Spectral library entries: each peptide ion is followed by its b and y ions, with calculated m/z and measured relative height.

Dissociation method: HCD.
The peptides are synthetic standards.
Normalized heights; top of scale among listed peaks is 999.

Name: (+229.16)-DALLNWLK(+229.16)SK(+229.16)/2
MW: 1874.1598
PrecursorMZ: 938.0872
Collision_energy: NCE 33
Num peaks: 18
345.1971 320 b1
376.2757 260 y1
416.2343 260 b2
463.3078 400 y2
529.3184 669 b3
642.4024 579 b4
673.9316 110 y7++
706.9370 270 b8++
750.4529 160 b9++
756.4453 350 b5
765.9922 999 y9++
820.5657 340 y3
933.6497 340 y4
942.5247 250 b6
1055.6086 240 b7
1119.7290 190 y5
1233.7720 260 y6
1346.8561 130 y7

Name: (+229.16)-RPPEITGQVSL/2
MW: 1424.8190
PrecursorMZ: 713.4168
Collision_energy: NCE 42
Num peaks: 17
132.1019 170 y1
219.1339 370 y2
318.2024 10 y3
386.2713 360 b1
411.7554 60 b5++
462.2792 110 b6++
483.3241 10 b2
490.7899 270 b7++
554.8193 999 b8++
604.3535 80 b9++
647.8694 30 b10++
709.4194 140 b4
822.5035 30 b5
923.5512 40 b6
980.5726 150 b7
1040.5623 30 y10
1108.6312 180 b8

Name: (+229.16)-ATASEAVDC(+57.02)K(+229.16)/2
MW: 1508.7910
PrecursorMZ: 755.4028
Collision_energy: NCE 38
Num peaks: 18
301.2073 420 b1
376.2757 200 y1
402.2550 290 b2
473.2921 220 b3
536.3064 999 y2
560.3242 180 b4
651.3333 320 y3
689.3668 350 b5
750.4017 160 y4
760.4039 370 b6
821.4388 210 y5
859.4723 170 b7
950.4814 70 y6
974.4992 390 b8
1037.5134 140 y7
1108.5505 90 y8
1134.5299 50 b9
1209.5983 130 y9

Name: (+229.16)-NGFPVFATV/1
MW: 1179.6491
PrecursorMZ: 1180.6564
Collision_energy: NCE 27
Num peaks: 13
219.1339 10 y2
344.2131 120 b1
401.2346 100 b2
437.2395 20 y4
548.3030 999 b3
633.3607 210 y6
645.3558 60 b4
744.4242 470 b5
780.4291 30 y7
837.4505 10 y8
891.4926 430 b6
962.5297 480 b7
1063.5774 220 b8

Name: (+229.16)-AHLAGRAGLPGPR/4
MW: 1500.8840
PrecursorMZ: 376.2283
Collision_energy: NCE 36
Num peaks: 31
175.1190 260 y1
213.6266 180 y4++
219.6367 240 b2++
272.1717 120 y2
276.1788 50 b3++
279.1748 20 b6+++
301.2073 979 b1
311.6974 40 b4++
321.8611 40 b8+++
329.1932 370 y3
340.2081 10 b5++
359.5557 10 b9+++
401.2353 10 y12+++
412.2485 20 y8++
418.2586 70 b6++
426.2459 669 y4
438.2662 969 b2
440.7592 220 y9++
453.7772 40 b7++
476.2778 999 y10++
482.2879 250 b8++
532.8198 320 y11++
538.8300 110 b9++
539.3300 100 y5
551.3503 50 b3
596.3515 160 y6
601.3492 10 y12++
622.3874 30 b4
667.3886 240 y7
679.4089 20 b5
963.5685 10 b8

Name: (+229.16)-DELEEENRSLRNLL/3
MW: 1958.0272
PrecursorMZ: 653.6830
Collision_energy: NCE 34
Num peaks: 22
132.1019 220 y1
245.1860 100 y2
345.1971 629 b1
436.2773 100 y7++
474.2397 699 b2
493.2987 999 y8++
515.3300 130 y4
557.8200 420 y9++
587.3238 619 b3
622.3413 509 y10++
628.4141 140 y5
666.3174 90 b9++
686.8626 90 y11++
715.4461 390 y6
716.3664 639 b4
722.8595 90 b10++
743.4046 240 y12++
800.9100 40 b11++
807.9259 290 y13++
845.4090 619 b5
871.5472 50 y7
974.4516 260 b6

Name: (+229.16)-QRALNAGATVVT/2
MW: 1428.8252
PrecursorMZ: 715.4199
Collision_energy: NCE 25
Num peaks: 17
120.0655 10 y1
219.1339 110 y2
358.2288 20 b1
442.2692 30 b6++
470.7799 10 b7++
506.2985 90 b8++
556.8223 629 b9++
606.3565 999 b10++
618.3457 20 y7
655.8907 899 b11++
698.4510 20 b4
812.4940 20 b5
883.5311 10 b6
940.5526 20 b7
1011.5897 50 b8
1112.6373 70 b9
1211.7058 80 b10

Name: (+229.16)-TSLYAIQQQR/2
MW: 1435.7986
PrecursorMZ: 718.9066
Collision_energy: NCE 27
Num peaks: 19
175.1190 799 y1
303.1775 130 y2
331.2179 729 b1
336.6930 170 y5++
418.2499 490 b2
431.2361 140 y3
531.3340 609 b3
559.2947 260 y4
672.3787 300 y5
694.3973 679 b4
743.4158 470 y6
765.4344 999 b5
878.5185 749 b6
906.4792 519 y7
1006.5771 400 b7
1019.5632 260 y8
1106.5953 519 y9
1134.6356 160 b8
1262.6942 140 b9

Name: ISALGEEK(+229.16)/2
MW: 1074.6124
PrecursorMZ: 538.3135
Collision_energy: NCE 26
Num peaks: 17
201.1234 70 b2
272.1605 310 b3
346.1948 20 y4++
376.2757 210 y1
385.2445 110 b4
402.7369 140 y5++
438.2554 140 y6++
442.2660 20 b5
481.7714 80 y7++
505.3183 320 y2
571.3086 30 b6
634.3609 190 y3
691.3824 999 y4
700.3512 10 b7
804.4664 200 y5
875.5035 80 y6
962.5356 60 y7

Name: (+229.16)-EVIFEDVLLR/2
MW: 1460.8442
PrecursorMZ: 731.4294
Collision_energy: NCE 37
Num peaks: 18
175.1190 619 y1
288.2030 60 y2
359.2128 569 b1
401.2871 70 y3
458.2812 450 b2
500.3555 949 y4
571.3653 480 b3
615.3824 180 y5
718.4337 230 b4
744.4250 70 y6
847.4763 160 b5
891.4935 210 y7
962.5032 999 b6
1004.5775 240 y8
1061.5717 350 b7
1103.6459 260 y9
1174.6558 160 b8
1287.7397 60 b9

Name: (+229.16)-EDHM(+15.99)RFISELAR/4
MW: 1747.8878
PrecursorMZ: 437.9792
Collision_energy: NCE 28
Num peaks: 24
175.1190 360 y1
180.1237 120 y3++
246.1561 679 y2
288.1610 40 y5++
305.4832 80 b5+++
306.1530 320 b3++
354.5060 360 b6+++
359.2401 999 y3
392.2007 200 b7+++
421.2114 240 b8+++
425.8924 280 y10+++
457.7212 120 b5++
464.2256 240 b9+++
474.2397 599 b2
488.2827 559 y4
496.2878 200 y8++
531.2554 240 b6++
569.8055 320 y9++
575.3148 719 y5
587.7975 240 b7++
611.2986 40 b3
631.3135 120 b8++
688.3988 40 y6
695.8348 280 b9++

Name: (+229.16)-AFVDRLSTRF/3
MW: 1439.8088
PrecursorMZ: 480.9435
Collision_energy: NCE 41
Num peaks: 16
166.0863 100 y1
301.2073 559 b1
322.1874 50 y2
390.2298 190 y6++
409.7397 170 b5++
423.2350 80 y3
448.2757 999 b2
466.2818 20 b6++
497.2774 110 y8++
509.7978 60 b7++
510.2671 390 y4
547.3442 310 b3
560.3217 140 b8++
570.8116 140 y9++
623.3511 290 y5
662.3711 480 b4